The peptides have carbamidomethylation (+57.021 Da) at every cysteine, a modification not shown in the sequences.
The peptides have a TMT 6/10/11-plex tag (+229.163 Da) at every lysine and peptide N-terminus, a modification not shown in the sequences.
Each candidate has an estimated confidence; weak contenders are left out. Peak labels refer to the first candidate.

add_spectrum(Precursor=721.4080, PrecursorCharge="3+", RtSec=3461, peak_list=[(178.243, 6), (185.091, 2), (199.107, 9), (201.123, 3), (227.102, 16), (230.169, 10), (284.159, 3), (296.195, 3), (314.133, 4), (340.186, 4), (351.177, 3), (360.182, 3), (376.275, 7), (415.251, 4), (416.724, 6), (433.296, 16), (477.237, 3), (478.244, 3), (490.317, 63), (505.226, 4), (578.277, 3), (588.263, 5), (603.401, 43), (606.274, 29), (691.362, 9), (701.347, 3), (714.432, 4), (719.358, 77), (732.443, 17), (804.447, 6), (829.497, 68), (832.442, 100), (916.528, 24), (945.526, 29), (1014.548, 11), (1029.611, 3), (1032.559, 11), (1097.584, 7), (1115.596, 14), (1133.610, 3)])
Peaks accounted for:
* 376.275 = y1 +K
* 433.296 = y2 +G
* 490.317 = y3 +G
* 603.401 = y4 +L
* 732.443 = y5 +E
* 829.497 = y6 +P
* 415.251 = y6²⁺
* 916.528 = y7 +S
* 1029.611 = y8 +L
* 505.226 = b2 +N[Deamidated]C
* 606.274 = b3 +T
* 719.358 = b4 +L
* 832.442 = b5 +L
* 945.526 = b6 +L
* 1032.559 = b7 +S
* 1133.610 = b8 +T
* 714.432 = y5-H2O
* 588.263 = b3-H2O
* 701.347 = b4-H2O
* 1014.548 = b7-H2O
* 1115.596 = b8-H2O
* 578.277 = a3
* 691.362 = a4
* 804.447 = a5
* 185.091 = int. SP
* 199.107 = int. PE-CO
* 201.123 = int. LS
* 227.102 = int. PE
* 314.133 = int. SPE
* 340.186 = int. PEL
* 230.169 = tag ion
Potential peptides:
#1 N[Deamidated]CTLLLSTLSPELGGK | 99%
Mods: deamidation on N1; Intensity explained: 94%; Bond coverage: 14 of 15

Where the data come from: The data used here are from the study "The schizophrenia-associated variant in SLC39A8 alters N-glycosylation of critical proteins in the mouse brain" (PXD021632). Sample from Mus musculus. The sample: material: cerebral cortex; time: adult; extract: N-glycopeptides (HILIC and multi-lectin enrichment, PNGase F deglycosylated); fraction: 13. The digestion used trypsin. Acquisition: HCD on Orbitrap Fusion Lumos.